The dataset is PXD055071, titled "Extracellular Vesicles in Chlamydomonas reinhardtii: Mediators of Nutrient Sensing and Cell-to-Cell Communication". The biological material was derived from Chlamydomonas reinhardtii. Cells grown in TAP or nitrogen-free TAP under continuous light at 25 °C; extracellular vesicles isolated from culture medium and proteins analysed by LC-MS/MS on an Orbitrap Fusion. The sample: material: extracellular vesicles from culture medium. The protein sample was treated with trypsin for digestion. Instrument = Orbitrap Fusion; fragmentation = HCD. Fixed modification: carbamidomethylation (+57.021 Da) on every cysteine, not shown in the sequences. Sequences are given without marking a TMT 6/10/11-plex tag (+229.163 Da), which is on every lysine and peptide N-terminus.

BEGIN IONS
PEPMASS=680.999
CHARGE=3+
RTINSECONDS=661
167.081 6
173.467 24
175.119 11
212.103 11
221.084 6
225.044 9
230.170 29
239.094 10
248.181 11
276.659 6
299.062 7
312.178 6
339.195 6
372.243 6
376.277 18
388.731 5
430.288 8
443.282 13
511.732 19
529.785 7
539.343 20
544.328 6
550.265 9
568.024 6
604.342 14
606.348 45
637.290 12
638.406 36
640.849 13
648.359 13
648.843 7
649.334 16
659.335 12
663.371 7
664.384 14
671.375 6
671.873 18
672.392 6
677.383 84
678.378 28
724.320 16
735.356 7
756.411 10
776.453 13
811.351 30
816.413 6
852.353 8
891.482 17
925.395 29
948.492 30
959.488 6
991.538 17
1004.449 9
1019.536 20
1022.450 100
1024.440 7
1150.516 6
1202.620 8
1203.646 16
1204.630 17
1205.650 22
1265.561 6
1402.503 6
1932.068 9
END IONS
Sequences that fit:
#1 AAAYAVDGAPNSSSNSSSR (high, 99%)
Elemental formula: C80[13C]4H134N25[15N]O33; Monoisotopic mass: 2039.9711 Da; Bond coverage: 14 of 18; Source protein: Protein ROOT HAIR DEFECTIVE 3 homolog (CHLRE_10g439600v5, A0A2K3DAF4); Precursor neutral mass: 2039.975 Da; Order taken from the database: A1-A2, N15-S18
Labelled peaks: 175.12 [y(1)], 212.10 [int. PN], 230.17 [intact tag], 372.24 [b(2)], 443.28 [b(3)], 511.73 [y(10)^2], 550.27 [y(5)], 606.35 [b(4)], 637.29 [y(6)], 677.38 [b(5)], 724.32 [y(7)], 776.45 [b(6)], 811.35 [y(8)], 891.48 [b(7)], 925.40 [y(9)], 948.49 [b(8)], 991.54 [a(9)], 1004.45 [y(10)-H2O], 1019.54 [b(9)], 1022.45 [y(10)], 1150.52 [y(12)]